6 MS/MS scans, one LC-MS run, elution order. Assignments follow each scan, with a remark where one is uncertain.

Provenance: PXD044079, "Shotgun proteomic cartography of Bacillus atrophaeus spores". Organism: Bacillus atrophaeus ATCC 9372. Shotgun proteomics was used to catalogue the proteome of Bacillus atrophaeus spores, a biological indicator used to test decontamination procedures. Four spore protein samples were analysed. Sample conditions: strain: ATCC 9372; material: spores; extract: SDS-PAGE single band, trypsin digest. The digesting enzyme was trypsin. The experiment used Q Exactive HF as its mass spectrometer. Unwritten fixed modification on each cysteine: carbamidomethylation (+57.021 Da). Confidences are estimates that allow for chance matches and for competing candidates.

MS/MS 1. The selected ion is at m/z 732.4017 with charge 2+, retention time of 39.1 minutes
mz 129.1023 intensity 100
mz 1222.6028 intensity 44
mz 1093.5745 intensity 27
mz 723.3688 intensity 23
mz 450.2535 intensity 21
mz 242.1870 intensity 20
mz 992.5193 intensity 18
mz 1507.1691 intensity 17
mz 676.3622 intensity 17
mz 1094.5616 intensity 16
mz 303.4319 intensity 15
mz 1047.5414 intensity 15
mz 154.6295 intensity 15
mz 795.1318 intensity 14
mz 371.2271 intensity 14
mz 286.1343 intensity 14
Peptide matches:
#1 LKETGVLTGDTTTK | 90%
Calculated mass: 1462.7879 Da
Intensity explained: 63%
Annotation: 129.1023 -> y1-H2O | 242.1870 -> b2 | 371.2271 -> b3 | 450.2535 -> y4 | 992.5193 -> y10 | 1093.5745 -> y11 | 1222.6028 -> y12

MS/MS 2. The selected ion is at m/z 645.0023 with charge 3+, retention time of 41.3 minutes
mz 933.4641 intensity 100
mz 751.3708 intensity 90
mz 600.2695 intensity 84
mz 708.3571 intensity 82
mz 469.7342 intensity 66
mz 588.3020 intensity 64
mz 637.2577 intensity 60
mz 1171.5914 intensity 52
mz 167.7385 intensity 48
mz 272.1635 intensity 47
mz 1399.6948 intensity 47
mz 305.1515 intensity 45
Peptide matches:
#1 QAREDIKNGAVYINGER | 60%
Annotation: 469.7342 -> b8-NH3++ | 588.3020 -> y5 | 600.2695 -> b5 | 751.3708 -> y6

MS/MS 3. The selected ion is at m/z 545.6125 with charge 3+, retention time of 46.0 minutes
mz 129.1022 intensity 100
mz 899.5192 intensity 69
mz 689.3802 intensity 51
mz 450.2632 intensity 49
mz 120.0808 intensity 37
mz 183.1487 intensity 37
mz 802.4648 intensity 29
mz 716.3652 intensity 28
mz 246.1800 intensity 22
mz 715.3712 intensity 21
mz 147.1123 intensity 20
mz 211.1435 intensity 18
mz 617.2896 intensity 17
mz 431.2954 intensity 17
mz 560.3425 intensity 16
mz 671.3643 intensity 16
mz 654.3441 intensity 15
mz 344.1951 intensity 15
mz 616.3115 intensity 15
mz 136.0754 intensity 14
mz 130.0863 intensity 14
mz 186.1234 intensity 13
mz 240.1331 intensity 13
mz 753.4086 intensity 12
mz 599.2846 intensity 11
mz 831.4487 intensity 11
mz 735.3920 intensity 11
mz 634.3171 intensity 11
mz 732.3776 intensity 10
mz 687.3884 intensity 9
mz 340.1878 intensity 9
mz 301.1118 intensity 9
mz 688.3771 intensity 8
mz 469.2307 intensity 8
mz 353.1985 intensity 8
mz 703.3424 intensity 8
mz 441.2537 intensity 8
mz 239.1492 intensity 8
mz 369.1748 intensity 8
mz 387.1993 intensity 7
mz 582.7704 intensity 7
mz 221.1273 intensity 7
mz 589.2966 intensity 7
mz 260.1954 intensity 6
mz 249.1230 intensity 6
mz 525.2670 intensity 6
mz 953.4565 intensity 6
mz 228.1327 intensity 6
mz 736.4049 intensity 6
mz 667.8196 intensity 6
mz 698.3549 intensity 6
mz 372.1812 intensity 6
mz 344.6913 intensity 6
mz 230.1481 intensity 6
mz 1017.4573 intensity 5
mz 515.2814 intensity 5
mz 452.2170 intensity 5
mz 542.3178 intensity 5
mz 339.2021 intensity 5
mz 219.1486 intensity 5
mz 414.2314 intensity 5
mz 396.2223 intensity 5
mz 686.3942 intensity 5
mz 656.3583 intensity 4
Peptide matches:
#1 TKAGLFDVSHM(ox)GEVK | 90%
Calculated mass: 1633.8134 Da
Intensity explained: 31%
Annotation: 120.0808 -> immonium F | 129.1022 -> y1-H2O | 130.0863 -> y1-NH3 | 147.1123 -> y1 | 230.1481 -> b2 | 246.1800 -> y2 | 414.2314 -> y4-H2O | 469.2307 -> y13+++ | 515.2814 -> y5-CH4SO | 582.7704 -> y10++ | 667.8196 -> y12++ | 703.3424 -> y13++ | 715.3712 -> b7-H2O | 716.3652 -> b7-NH3 | 1017.4573 -> y9
Further peaks fit a co-eluting peptide: QKETFVPLEEGKVK [z=3] - 431.2954 -> y4 | 634.3171 -> b5 | 689.3802 -> y6 | 802.4648 -> y7 | 899.5192 -> y8

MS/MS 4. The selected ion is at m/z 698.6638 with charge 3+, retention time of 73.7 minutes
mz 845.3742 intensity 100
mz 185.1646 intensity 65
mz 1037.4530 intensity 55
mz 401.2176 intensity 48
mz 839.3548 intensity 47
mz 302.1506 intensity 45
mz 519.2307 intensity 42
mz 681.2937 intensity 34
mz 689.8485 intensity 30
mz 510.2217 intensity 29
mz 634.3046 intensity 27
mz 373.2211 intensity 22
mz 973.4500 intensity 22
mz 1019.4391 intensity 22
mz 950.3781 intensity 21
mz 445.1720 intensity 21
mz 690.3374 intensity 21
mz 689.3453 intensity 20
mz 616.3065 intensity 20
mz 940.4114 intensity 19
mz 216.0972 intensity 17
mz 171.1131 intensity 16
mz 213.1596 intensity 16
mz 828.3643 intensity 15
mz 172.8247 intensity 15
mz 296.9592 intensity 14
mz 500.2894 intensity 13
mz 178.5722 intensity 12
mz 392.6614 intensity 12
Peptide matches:
#1 VIPGFVSQGGDPTGTGM(ox)GGSEK | 60%
Annotation: 185.1646 -> a2 | 213.1596 -> b2 | 216.0972 -> int GTG | 302.1506 -> int PGF | 401.2176 -> int PGFV | 510.2217 -> y11-H2O++ | 519.2307 -> y11++ | 616.3065 -> int PGFVSQ | 681.2937 -> y7 | 839.3548 -> y9 | 940.4114 -> y10 | 1019.4391 -> y11-H2O | 1037.4530 -> y11

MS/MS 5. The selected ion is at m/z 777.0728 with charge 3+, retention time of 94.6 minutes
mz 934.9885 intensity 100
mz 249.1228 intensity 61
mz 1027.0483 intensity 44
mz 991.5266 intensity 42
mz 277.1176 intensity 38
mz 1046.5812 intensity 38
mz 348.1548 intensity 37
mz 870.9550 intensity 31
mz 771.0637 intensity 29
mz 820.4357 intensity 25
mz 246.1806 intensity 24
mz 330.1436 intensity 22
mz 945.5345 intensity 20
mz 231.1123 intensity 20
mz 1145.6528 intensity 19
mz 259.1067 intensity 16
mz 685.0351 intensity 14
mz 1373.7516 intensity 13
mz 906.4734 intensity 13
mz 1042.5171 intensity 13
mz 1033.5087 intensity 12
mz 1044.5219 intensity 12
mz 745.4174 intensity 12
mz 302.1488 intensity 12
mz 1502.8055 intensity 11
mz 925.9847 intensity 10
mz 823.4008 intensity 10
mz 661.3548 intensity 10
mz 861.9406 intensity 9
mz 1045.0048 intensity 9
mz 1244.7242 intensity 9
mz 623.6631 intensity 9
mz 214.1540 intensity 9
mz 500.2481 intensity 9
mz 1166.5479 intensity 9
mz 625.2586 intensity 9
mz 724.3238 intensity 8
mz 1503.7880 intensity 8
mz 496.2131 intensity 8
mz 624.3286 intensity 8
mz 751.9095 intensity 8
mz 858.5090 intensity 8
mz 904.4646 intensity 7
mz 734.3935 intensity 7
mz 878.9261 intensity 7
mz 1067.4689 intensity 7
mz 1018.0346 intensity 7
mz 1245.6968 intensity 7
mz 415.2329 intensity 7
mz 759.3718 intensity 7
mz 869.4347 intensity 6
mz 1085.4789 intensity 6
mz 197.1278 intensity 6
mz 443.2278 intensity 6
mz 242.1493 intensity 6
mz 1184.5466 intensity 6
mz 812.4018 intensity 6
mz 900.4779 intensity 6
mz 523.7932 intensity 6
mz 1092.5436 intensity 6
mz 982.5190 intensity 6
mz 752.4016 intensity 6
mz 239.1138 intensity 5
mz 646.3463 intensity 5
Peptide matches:
#1 EFALGATHEEVVTSLVRDEVK | 99%
Calculated mass: 2328.1961 Da
Intensity explained: 79%
Annotation: 239.1138 -> int TH | 242.1493 -> int ALG | 246.1806 -> y2 | 249.1228 -> a2 | 259.1067 -> b2-H2O | 277.1176 -> b2 | 330.1436 -> b3-H2O | 348.1548 -> b3 | 443.2278 -> b4-H2O | 500.2481 -> b5-H2O | 523.7932 -> y9++ | 646.3463 -> y5 | 661.3548 -> y18+++ | 685.0351 -> y19+++ | 745.4174 -> y6 | 751.9095 -> y13++ | 771.0637 -> precursor-H2O+++ | 820.4357 -> y14++ | 858.5090 -> y7 | 861.9406 -> y15-H2O++ | 870.9550 -> y15++ | 906.4734 -> y16++ | 925.9847 -> y17-H2O++ | 934.9885 -> y17++ | 945.5345 -> y8 | 982.5190 -> y18-H2O++ | 991.5266 -> y18++ | 1018.0346 -> y19-H2O++ | 1027.0483 -> y19++ | 1033.5087 -> b19-H2O++ | 1042.5171 -> b19++ | 1046.5812 -> y9 | 1067.4689 -> b10-H2O | 1085.4789 -> b10 | 1145.6528 -> y10 | 1166.5479 -> b11-H2O | 1184.5466 -> b11 | 1244.7242 -> y11 | 1373.7516 -> y12 | 1502.8055 -> y13

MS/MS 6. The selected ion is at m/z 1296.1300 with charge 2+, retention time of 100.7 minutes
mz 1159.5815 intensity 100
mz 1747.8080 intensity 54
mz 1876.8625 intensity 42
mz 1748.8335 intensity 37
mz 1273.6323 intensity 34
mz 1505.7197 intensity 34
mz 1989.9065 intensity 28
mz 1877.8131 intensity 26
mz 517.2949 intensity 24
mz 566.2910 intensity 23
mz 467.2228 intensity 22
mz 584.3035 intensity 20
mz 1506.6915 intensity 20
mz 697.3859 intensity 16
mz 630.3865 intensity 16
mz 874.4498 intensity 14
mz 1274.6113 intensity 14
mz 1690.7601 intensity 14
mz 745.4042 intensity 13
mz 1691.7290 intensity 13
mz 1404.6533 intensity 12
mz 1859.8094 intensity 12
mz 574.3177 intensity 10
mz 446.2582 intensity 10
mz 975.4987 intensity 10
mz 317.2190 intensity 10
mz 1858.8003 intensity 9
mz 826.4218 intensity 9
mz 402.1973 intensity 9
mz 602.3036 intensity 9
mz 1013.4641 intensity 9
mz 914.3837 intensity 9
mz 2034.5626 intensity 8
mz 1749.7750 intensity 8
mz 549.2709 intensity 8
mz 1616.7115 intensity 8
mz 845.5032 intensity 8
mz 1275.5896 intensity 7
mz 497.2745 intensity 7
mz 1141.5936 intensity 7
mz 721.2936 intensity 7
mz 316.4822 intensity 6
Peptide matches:
#1 SIGASSVIEGGQTMNPSTEDIAEAVK | 99%
Calculated mass: 2590.2432 Da
Intensity explained: 64%
Annotation: 317.2190 -> y3 | 446.2582 -> y4 | 517.2949 -> y5 | 574.3177 -> a7 | 584.3035 -> b7-H2O | 602.3036 -> b7 | 630.3865 -> y6 | 697.3859 -> b8-H2O | 745.4042 -> y7 | 826.4218 -> b9-H2O | 874.4498 -> y8 | 975.4987 -> y9 | 1141.5936 -> y11-H2O | 1159.5815 -> y11 | 1273.6323 -> y12 | 1404.6533 -> y13 | 1505.7197 -> y14 | 1747.8080 -> y17 | 1859.8094 -> y18-NH3 | 1876.8625 -> y18 | 1989.9065 -> y19